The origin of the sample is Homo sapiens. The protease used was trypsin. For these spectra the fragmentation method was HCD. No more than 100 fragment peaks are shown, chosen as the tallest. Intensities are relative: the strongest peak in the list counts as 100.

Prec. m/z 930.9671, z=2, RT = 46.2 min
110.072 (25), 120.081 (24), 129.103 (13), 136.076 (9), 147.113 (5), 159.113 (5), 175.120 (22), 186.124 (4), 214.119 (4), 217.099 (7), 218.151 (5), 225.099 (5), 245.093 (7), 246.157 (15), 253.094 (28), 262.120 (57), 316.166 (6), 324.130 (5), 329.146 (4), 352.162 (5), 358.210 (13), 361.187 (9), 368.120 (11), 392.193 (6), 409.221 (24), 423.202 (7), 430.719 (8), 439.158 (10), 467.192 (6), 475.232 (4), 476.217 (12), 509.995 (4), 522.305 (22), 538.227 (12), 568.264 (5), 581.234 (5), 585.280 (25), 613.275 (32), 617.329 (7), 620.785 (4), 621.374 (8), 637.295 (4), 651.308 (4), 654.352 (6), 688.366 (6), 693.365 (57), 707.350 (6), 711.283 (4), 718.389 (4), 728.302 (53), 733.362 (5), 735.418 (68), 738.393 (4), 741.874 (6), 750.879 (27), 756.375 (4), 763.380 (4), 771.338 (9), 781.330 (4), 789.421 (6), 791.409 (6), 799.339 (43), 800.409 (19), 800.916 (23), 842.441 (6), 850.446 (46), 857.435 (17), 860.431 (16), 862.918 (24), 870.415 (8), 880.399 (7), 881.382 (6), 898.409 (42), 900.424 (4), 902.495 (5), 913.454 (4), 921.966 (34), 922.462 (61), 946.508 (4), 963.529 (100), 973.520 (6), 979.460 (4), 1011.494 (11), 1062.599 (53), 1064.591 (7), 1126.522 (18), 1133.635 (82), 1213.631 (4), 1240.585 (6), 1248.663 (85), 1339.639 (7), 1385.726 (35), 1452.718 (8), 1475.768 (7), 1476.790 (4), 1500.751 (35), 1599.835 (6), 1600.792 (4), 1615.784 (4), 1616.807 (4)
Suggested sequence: FNVDHDAVLDNVLYAR (very strong, 99%)
Modified residues: none
Elemental formula: C83H125N23O26
Theoretical neutral mass: 1859.9166 Da
Error: +1.6 ppm
Matched intensity: 84%
Bonds covered: 15 of 15
Species: Homo sapiens
Observed mass: 1859.920 Da
Interpreted peaks:
110.072,immonium H
120.081,immonium F
136.076,immonium Y
175.120,y1
186.124,internal-NV-CO
214.119,internal-NV
225.099,internal-DH-CO
245.093,b2-NH3
246.157,y2
253.094,internal-DH
262.120,b2
324.130,internal-HDA
329.146,internal-NVD
352.162,internal-VDH
361.187,b3
368.120,internal-DHD
392.193,y3-NH3
409.221,y3
423.202,internal-HDAV
439.158,internal-DHDA
467.192,internal-VDHD
476.217,b4
522.305,y4
585.280,a5
613.275,b5
620.785,b11^2+
621.374,y5
693.365,y12^2+
711.283,b6-NH3
718.389,y6-NH3
728.302,b6
735.418,y6
741.874,y13-H2O^2+
750.879,y13^2+
781.330,b7-H2O
791.409,y14-H2O^2+
799.339,b7
800.409,y14^2+
800.916,y14^2+ 13C
850.446,y7
857.435,y15^2+
870.415,a8
880.399,b8-H2O
881.382,b8-NH3
898.409,b8
921.966,precursor-H2O^2+
922.462,precursor-NH3^2+
946.508,y8-NH3
963.529,y8
1011.494,b9
1062.599,y9
1126.522,b10
1133.635,y10
1248.663,y11
1339.639,b12
1385.726,y12
1452.718,b13
1500.751,y13
1615.784,b14